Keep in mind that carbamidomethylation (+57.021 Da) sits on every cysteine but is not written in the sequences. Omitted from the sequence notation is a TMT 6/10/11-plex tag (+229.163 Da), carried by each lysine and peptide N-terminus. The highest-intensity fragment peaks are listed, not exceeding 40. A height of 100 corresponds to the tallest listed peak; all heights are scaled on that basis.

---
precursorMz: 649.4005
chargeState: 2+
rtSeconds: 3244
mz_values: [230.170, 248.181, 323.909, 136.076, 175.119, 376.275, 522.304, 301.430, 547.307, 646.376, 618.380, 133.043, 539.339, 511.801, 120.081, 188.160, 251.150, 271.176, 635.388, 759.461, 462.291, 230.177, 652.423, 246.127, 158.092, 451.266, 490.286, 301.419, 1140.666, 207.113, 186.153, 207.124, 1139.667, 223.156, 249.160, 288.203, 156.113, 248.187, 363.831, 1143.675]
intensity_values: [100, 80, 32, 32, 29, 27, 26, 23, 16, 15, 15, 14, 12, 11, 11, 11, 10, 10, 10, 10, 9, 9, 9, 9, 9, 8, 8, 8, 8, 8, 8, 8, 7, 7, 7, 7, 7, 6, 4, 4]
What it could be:
1. PYGVLYK	0.98
PTMs: only the fixed ones
Calculated mass: 1296.7848 Da
Mass error: +1.3 ppm
Explained intensity: 39%
Backbone bonds with an ion: 5 of 6
Source protein: Ribosome production factor 2 homolog (Rpf2, Q9JJ80)
Location: 58-64
Protein's organism: Mus musculus
Assignments: 136.08 [imm(Y)], 230.17 [whole tag], 376.28 [y1], 462.29 [a2], 490.29 [b2], 539.34 [y2], 547.31 [b3], 618.38 [a4], 646.38 [b4], 652.42 [y3], 759.46 [b5]

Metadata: Biological source: Mus musculus. Sample details: run type: fraction series; material: hippocampus; time: 12 months of age; extract: RIPA-insoluble fraction (8 M urea, 2% SDS); tmt mix: wild type and N40K transgenic; fraction: 33. The proteins underwent trypsin digestion. For these measurements the instrument was Q Exactive HF and fragmentation was done by HCD.